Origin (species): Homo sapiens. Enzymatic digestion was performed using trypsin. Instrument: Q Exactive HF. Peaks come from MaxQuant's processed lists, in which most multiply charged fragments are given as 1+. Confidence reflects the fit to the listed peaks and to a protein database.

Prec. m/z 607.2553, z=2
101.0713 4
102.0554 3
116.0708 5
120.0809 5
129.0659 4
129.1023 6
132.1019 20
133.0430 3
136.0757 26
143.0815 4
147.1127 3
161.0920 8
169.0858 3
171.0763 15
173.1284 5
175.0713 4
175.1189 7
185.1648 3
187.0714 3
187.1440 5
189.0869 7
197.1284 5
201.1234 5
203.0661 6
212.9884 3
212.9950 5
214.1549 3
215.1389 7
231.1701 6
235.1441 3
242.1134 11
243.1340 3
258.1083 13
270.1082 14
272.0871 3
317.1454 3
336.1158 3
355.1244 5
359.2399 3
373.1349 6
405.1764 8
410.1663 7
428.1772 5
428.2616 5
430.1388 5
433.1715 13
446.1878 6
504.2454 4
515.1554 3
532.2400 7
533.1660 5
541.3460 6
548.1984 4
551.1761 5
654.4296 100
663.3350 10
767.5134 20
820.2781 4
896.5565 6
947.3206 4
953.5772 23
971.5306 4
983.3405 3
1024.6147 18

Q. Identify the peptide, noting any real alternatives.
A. DSSTC(cam)PGDYVL
Probability correct: 99%

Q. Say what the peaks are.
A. y1+ 132.1019 | immonium C(cam) 133.0430 | immonium Y 136.0757 | a2+ 175.0713 | b2+ 203.0661 | y2+ 231.1701 | b3-H2O+ 272.0871 | b4-H2O+ 373.1349 | b5-H2O+ 533.1660 | b5+ 551.1761 | y6+ 663.3350 | b8+ 820.2781 | b9+ 983.3405

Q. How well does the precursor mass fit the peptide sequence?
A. The theoretical m/z is 607.2557, which gives an error of -0.7 ppm.

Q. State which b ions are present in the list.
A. b2, b5, b8 and b9.

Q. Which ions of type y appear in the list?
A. y1, y2 and y6.

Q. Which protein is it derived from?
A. Crk-like protein (CRKL, P46109), residues 40 to 50.